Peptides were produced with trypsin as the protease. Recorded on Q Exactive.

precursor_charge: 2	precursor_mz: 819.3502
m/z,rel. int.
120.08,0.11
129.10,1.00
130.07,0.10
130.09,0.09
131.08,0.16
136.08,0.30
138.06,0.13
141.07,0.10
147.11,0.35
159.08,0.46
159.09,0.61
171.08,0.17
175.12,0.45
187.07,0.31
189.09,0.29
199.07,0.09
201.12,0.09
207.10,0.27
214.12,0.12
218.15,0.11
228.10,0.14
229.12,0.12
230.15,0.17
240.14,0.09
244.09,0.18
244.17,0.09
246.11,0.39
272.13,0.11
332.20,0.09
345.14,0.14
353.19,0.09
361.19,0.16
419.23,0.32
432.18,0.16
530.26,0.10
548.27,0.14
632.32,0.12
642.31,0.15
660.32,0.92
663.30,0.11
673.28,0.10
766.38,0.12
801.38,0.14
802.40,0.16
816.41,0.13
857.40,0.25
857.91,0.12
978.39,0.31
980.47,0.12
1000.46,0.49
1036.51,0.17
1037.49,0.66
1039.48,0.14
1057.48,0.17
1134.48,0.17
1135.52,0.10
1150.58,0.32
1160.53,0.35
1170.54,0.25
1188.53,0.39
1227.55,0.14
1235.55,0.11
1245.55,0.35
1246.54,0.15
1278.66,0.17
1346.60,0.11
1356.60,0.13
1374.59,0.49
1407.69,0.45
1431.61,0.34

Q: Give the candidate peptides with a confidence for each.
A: {"ESWTRPGADGMGEGTS": 0.99}

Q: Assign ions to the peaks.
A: Imm-W (159.09), a2 (189.09), b2-H2O (199.07), y2 (207.10), int GAD (244.09), y3-H2O (246.11), int GEGT (345.14), y5-H2O (432.18), a5 (632.32), b5-H2O (642.31), b5 (660.32), y11 (978.39), b9 (1000.46), b10-H2O (1039.48), b10 (1057.48), y12 (1134.48), a11 (1160.53), b11 (1188.53), b12-H2O (1227.55), y13 (1235.55), b12 (1245.55), b13 (1374.59), b14 (1431.61)

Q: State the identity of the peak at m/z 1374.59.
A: m/z 1374.59 is due to b13, that is, the first 13 residues (ESWTRPGADGMGE), charge 1+.

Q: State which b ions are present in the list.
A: b5, b9, b10, b11, b12, b13 and b14.

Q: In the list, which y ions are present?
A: y2, y11, y12 and y13.